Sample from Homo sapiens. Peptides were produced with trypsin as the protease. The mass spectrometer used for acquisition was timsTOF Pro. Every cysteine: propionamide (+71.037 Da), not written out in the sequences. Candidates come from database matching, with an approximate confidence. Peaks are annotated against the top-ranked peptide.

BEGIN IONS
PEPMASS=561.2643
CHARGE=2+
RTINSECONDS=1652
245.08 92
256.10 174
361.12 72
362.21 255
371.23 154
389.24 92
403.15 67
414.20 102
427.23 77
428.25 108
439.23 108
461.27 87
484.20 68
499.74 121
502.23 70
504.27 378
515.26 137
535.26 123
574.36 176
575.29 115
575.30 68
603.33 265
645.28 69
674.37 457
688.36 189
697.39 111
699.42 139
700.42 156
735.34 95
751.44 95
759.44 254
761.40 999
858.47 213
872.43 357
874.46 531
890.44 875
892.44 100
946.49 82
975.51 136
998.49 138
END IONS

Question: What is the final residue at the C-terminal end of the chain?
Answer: Lysine, i.e. K.

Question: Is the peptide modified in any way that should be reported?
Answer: Nope.

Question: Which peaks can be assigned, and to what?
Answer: 389.24 = y3 +ELK, 504.27 = y4 +D, 603.33 = y5 +V, 674.37 = y6 +A, 761.40 = y7 +S, 890.44 = y8 +E, 361.12 = b3 +GCE, 371.23 = y3-H2O, 872.43 = y8-H2O, 245.08 = int DE

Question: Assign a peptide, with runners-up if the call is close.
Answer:
1. GCESAVDELK - very high

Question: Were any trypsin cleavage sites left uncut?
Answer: The peptide contains none.

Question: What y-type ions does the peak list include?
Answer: y3, y4, y5, y6, y7 and y8.